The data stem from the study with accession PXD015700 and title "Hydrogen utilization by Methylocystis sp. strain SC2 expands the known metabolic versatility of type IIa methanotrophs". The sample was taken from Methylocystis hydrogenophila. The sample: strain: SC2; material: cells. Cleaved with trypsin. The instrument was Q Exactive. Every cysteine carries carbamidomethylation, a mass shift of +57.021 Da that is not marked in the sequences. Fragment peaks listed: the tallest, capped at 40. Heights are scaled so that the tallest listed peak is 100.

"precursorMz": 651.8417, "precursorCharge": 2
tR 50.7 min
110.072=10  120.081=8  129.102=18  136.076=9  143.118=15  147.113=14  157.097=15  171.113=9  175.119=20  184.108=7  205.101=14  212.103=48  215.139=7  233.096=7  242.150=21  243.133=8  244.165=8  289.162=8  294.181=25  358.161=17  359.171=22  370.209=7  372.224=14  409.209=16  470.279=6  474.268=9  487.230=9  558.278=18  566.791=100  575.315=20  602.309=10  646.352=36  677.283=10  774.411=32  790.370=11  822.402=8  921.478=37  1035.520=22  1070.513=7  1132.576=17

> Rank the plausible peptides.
{"VAPNFQATAIDR": 0.99}

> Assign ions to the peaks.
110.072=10 [?]  120.081=8 [immonium F]  129.102=18 [?]  136.076=9 [?]  143.118=15 [a2]  147.113=14 [?]  157.097=15 [?]  171.113=9 [b2]  175.119=20 [y1]  184.108=7 [internal PN-CO]  205.101=14 [?]  212.103=48 [internal PN]  215.139=7 [?]  233.096=7 [?]  242.150=21 [?]  243.133=8 [?]  244.165=8 [?]  289.162=8 [?]  294.181=25 [?]  358.161=17 [?]  359.171=22 [internal PNF]  370.209=7 [?]  372.224=14 [?]  409.209=16 [?]  470.279=6 [?]  474.268=9 [y4]  487.230=9 [internal PNFQ]  558.278=18 [?]  566.791=100 [y10++]  575.315=20 [y5]  602.309=10 [y11++]  646.352=36 [y6]  677.283=10 [?]  774.411=32 [y7]  790.370=11 [?]  822.402=8 [?]  921.478=37 [y8]  1035.520=22 [y9]  1070.513=7 [?]  1132.576=17 [y10]